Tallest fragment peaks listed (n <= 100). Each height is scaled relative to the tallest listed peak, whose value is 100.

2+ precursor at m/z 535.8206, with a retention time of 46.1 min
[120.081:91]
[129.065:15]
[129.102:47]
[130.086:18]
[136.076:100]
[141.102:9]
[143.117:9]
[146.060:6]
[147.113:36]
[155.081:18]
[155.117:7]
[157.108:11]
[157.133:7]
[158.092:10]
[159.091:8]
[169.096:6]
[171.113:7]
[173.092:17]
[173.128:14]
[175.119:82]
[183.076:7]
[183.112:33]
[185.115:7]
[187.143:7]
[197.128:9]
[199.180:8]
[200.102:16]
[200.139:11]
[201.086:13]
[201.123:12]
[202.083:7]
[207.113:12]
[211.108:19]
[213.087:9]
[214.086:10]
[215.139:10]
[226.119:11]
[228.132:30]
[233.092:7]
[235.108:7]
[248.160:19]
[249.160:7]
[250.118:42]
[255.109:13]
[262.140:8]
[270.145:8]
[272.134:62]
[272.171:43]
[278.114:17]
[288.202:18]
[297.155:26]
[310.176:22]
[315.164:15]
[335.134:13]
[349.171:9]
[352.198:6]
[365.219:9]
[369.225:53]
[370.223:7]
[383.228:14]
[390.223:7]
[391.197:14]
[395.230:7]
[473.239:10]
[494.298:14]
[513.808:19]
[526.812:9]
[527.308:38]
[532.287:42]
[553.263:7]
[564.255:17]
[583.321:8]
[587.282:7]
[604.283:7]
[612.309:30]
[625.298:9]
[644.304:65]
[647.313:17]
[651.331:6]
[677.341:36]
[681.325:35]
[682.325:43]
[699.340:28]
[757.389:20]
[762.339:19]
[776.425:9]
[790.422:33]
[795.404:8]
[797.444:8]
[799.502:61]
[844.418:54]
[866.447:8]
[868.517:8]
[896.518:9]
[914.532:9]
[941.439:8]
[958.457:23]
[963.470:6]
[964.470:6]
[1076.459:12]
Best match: RDPLTITVR, confident, 99%
PTMs: none
Molecular formula: C46H83N15O14
Matched intensity: 17%
Protein: Complement C3 (C3, Q2UVX4)
Residues: 415-423
Organism: Bos taurus
Order taken from the database: P3-T5, I6-T7
Ion assignments:
175.119 y1
799.502 y7
914.532 y8
272.134 b2
583.321 b5
797.444 b7
896.518 b8
157.108 y1-H2O
158.092 y1-NH3
255.109 b2-NH3
390.223 b7-H2O++
526.812 precursor-H2O++
527.308 precursor-NH3++
Likely co-fragmented peptide: NYLLQC(cam)TR, charge 2, m/z 534.27; its peaks: b2 278.114, b3 391.197, y4 564.255, y5 677.341, y6 790.422

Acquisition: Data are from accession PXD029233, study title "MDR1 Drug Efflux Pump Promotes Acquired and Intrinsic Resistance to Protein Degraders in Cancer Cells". The material is from Homo sapiens. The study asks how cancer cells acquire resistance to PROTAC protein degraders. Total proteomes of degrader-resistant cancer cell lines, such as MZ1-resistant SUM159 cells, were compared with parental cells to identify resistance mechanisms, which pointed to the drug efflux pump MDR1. Enzymatic digestion was performed using trypsin. Fragmentation | HCD.